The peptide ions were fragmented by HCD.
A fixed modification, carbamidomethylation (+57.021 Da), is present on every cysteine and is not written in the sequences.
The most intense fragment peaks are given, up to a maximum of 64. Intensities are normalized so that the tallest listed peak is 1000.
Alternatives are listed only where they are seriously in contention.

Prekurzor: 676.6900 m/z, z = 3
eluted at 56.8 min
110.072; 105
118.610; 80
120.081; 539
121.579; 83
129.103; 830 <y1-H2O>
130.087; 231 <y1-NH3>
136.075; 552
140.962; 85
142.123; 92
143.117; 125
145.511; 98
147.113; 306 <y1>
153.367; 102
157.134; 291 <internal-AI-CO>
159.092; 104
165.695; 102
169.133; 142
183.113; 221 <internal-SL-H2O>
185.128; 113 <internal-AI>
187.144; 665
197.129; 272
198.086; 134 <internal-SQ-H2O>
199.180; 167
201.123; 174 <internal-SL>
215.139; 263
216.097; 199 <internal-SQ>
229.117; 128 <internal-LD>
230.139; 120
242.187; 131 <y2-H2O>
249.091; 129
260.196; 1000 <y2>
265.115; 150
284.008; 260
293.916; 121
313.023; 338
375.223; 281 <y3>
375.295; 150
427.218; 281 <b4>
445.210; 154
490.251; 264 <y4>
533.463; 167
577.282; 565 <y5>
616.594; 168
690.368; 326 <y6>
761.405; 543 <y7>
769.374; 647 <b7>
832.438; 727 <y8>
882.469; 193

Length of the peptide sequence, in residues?
19 residues long.

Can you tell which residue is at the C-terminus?
Lysine [K].

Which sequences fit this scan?
  PSLENLDLSQVAAISN(deam)DLK 99%

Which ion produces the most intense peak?
That's y2 at m/z 260.196, in other words the last 2 residues (LK), charge 1+.

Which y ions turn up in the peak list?
y1, y2, y3, y4, y5, y6, y7 and y8.

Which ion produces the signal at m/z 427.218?
Identity of m/z 427.218: b4 - the first 4 residues (PSLE), charge 1+.